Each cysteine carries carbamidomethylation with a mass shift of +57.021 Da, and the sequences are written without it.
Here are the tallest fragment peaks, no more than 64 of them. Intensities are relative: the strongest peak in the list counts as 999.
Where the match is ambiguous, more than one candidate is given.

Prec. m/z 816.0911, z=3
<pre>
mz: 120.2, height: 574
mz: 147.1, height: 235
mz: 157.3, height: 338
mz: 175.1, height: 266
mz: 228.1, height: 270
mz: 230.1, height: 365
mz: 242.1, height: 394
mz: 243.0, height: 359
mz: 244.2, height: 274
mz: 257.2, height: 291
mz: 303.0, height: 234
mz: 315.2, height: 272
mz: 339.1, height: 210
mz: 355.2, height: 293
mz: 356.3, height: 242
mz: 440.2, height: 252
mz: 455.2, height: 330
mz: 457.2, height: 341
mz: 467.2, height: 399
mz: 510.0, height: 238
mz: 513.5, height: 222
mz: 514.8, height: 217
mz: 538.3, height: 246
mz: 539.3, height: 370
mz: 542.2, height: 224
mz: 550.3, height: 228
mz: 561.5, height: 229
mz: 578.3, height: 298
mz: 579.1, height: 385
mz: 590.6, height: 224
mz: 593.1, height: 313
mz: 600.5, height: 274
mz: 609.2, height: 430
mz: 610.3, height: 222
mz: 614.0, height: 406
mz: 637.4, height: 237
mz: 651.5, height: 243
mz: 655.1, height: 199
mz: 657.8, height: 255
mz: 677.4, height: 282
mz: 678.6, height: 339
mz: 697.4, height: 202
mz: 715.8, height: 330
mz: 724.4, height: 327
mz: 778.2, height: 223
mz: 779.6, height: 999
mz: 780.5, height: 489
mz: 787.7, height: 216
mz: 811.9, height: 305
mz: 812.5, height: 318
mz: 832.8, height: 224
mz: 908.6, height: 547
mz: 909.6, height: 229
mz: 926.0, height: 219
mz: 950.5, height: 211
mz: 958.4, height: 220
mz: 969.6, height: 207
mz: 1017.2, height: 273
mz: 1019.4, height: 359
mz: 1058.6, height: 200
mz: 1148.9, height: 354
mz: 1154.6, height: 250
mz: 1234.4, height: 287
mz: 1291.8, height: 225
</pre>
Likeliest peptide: ATVNAGLQSALEAALQEGLAAYER 0.90
Modified residues: none | Formula: C105H172N30O37 | Error: +0.6 ppm | Share of listed intensity explained: 28% | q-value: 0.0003 | Order not fixed by the main ion series: A1-A5, G6-E12, A14-Q16, G18-L19, Y22-E23
Fragment ions: 175.1 [y1], 467.2 [y3], 538.3 [y4], 609.2 [y5], 779.6 [y7], 908.6 [y8], 1291.8 [y12], 457.2 [b5], 578.3 [b12++], 614.0 [b13++], 637.4 [y12-H2O++], 440.2 [b5-NH3], 780.5 [y7 iso1], 909.6 [y8 iso1]

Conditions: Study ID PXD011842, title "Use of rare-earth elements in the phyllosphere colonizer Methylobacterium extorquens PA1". Species sampled: Methylorubrum extorquens PA1. Experimental condition: strain: PA1; material: bacterial cells. Protease for the digest: trypsin. The fragmentation method was HCD, and the measurements were made on Orbitrap Fusion. MS2 resolution: low (0.5 m/z tolerance).